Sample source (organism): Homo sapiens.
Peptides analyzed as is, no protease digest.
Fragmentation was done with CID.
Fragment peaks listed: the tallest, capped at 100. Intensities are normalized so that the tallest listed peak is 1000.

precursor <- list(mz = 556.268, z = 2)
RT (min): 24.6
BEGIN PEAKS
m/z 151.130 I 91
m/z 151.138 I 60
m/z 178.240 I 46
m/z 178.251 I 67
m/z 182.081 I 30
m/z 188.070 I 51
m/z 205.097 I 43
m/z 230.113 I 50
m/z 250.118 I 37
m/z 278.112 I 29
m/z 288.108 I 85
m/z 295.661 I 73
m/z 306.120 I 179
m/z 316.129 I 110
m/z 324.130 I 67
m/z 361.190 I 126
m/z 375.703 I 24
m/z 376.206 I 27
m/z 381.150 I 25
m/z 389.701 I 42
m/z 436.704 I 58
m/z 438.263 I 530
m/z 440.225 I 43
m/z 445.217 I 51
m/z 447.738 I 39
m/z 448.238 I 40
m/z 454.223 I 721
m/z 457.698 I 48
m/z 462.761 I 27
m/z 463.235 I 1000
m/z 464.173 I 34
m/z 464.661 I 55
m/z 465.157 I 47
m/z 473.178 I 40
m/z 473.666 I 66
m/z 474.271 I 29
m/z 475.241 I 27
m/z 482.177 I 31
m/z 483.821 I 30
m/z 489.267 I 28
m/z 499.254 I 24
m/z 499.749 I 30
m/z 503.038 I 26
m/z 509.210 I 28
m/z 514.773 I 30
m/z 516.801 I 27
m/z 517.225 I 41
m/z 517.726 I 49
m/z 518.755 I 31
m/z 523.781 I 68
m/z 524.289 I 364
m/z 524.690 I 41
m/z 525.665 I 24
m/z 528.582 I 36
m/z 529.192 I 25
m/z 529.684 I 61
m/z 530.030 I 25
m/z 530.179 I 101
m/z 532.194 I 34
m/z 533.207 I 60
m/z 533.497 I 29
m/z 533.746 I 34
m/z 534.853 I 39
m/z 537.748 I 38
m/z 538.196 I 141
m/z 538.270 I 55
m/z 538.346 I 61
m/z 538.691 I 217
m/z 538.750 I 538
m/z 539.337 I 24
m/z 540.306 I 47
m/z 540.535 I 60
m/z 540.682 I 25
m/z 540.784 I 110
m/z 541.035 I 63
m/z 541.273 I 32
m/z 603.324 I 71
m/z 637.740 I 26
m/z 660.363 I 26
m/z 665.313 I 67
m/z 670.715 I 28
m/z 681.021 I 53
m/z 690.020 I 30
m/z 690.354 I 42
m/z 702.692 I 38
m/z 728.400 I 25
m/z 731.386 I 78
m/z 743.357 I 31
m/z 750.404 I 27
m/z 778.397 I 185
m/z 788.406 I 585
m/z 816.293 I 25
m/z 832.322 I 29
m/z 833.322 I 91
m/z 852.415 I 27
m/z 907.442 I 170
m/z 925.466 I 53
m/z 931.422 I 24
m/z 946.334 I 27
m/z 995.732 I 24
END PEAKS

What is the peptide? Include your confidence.
GEHGQRIEW [high]

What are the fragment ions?
* 463.24 = y7++
* 454.22 = b8++
* 788.41 = y6+
* 778.40 = b7+
* 306.12 = b3-H2O+
* 907.44 = b8+
* 316.13 = y2-H2O+
* 731.39 = y5+
* 603.32 = y4+
* 665.31 = b6+
* 324.13 = b3+
* 925.47 = y7+
* 445.22 = b8-H2O++
* 205.10 = y1+
* 389.70 = b7++
* 518.76 = y8-H2O++
* 509.21 = b5+
* 750.40 = a7+
* 381.15 = b4+

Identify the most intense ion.
The peak at m/z 463.235 comes from y7++, that is, the last 7 residues (HGQRIEW), charge 2+.

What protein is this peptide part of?
28S rRNA (uridine-N(3))-methyltransferase (SPOUT1, Q5T280), residues 13 to 21.